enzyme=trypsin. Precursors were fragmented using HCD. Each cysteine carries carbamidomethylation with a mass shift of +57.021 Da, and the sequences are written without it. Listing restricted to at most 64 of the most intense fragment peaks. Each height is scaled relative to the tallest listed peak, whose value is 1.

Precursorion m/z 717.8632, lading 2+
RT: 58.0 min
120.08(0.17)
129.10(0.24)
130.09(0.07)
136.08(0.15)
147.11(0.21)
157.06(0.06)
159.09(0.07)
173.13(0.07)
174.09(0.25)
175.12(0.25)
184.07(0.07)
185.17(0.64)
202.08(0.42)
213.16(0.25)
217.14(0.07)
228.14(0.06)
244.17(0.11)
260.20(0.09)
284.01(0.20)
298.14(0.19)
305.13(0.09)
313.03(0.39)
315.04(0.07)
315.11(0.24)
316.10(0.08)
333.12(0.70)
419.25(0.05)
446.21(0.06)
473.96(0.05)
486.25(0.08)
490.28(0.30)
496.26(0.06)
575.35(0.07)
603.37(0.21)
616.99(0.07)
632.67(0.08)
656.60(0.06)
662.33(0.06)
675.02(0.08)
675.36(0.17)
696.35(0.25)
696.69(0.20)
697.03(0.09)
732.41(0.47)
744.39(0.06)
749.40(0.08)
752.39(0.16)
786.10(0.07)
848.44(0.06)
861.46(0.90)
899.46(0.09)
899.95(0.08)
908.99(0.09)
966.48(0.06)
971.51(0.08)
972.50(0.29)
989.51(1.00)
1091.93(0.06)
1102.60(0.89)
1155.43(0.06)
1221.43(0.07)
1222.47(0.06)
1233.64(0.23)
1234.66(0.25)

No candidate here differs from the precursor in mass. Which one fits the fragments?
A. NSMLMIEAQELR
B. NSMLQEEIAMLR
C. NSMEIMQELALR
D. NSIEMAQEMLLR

The answer is NSMLQEEIAMLR, option B. Matched b and y fragment ions: 7 for A, 12 for B, 5 for C and 4 for D.

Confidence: confident
Assigned peaks:
- 989.51: y(8)
- 861.46: y(7)
- 1102.60: y(9)
- 333.12: b(3)
- 732.41: y(6)
- 202.08: b(2)
- 490.28: y(4)
- 175.12: y(1)
- 1234.66: y(10) M+1
- 174.09: a(2)
- 315.11: b(3)-H2O
- 1233.64: y(10)
- 603.37: y(5)
- 305.13: a(3)
- 971.51: y(8)-H2O
- 316.10: b(3)-NH3
- 486.25: y(8)-H2O^2
- 184.07: b(2)-H2O
- 446.21: b(4)
- 419.25: y(3)